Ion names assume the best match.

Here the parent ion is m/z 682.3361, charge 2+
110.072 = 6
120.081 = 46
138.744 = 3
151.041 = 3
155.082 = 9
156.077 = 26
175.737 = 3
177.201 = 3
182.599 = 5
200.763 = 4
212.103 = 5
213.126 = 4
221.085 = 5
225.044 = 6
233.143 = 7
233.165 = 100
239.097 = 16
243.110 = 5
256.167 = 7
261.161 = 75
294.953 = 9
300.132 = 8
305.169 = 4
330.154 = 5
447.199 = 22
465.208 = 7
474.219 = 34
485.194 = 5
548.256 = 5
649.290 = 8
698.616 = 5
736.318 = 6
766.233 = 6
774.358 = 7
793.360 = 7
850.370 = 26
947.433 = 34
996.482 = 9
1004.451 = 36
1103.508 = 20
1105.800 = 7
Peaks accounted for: 156.077 y1 +H; 243.110 y2 +S; 300.132 y3 +G; 447.199 y4 +F; 548.256 y5 +T; 649.290 y6 +T; 736.318 y7 +S; 793.360 y8 +G; 850.370 y9 +G; 947.433 y10 +P; 474.219 y10²⁺; 1004.451 y11 +G; 1103.508 y12 +V; 261.161 b2 +LF; 465.208 y10-H2O²⁺; 233.165 a2; 155.082 int GP; 212.103 int GPG; 110.072 Imm-H; 120.081 Imm-F
Proposed peptides:
  LFVGPGGSTTFGSH [firm, 99%]
Molecular formula: C62H90N16O19; Source protein: EEIG family member 2 (EEIG2, Q5T8I3); Taxon: Homo sapiens; Measured neutral mass: 1362.658 Da

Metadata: This one is from Homo sapiens. Fragmentation = HCD.